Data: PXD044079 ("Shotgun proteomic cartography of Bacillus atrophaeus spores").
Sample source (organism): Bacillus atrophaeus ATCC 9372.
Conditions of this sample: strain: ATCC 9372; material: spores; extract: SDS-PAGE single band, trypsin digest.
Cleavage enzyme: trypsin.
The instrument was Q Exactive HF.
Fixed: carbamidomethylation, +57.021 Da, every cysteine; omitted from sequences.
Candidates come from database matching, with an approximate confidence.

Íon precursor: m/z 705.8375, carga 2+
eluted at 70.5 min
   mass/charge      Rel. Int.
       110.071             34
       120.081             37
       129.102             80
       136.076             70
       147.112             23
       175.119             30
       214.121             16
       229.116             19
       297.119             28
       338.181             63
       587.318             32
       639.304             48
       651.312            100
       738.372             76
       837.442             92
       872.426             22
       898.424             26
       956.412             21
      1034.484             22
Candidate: EANCVVVSVDYR (confidence 90%)
PTMs: only the fixed ones
Theoretical neutral mass: 1409.6609 Da
Precursor error: -0.3 ppm
Backbone bonds with an ion: 5 of 11
Protein match: Carboxylesterase (BATR1942_06670, A0ABN3ZDQ0)
Measured neutral mass: 1409.660 Da
Peak assignments: 136.076 = imm Y | 175.119 = y1 | 297.119 = b3-18 | 338.181 = y2 | 639.304 = y5 | 738.372 = y6 | 837.442 = y7